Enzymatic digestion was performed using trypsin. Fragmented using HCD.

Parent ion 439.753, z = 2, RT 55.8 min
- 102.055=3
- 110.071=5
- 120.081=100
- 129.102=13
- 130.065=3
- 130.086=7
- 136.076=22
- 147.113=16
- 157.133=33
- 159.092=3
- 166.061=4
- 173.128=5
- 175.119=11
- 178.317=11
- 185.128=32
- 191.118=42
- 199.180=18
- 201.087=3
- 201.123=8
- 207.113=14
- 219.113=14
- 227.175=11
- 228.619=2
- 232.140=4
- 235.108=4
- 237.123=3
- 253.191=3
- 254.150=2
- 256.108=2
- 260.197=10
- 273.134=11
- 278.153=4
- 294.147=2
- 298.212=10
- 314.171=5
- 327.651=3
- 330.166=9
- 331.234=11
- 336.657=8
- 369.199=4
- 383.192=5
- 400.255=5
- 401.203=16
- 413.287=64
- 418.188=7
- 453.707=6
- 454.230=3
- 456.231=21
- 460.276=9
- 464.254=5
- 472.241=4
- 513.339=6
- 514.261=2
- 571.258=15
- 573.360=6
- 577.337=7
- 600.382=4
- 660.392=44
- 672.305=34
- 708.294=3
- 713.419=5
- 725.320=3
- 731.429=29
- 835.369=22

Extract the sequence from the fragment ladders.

The precursor, m/z 439.753 with charge state 2+, has neutral mass 877.491 Da.

y ladder from the C-terminus, baseline water + proton = 19.018:
y1 147.113: +128.095 = K
y2 260.197: +113.084 = L/I
y3 331.234: +71.037 = A
y4 460.276: +129.042 = E
y5 573.360: +113.084 = L/I
y6 660.392: +87.032 = S
y7 731.429: +71.037 = A
Delta (MH+ - last y): 147.07 = F

The matching sequence is FASLEALK, which has a calculated mass of 877.491 Da. Note that the steps do not separate L from I.

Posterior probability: 0.99
Ion assignments: 102.055 imm E, 120.081 imm F, 129.102 y1-H2O, 130.086 y1-NH3, 147.113 y1, 191.118 a2, 219.113 b2, 260.197 y2, 278.153 a3, 314.171 int LEA, 330.166 int SLE, 331.234 y3, 401.203 int ASLE, 460.276 y4, 573.360 y5, 660.392 y6, 713.419 y7-H2O, 731.429 y7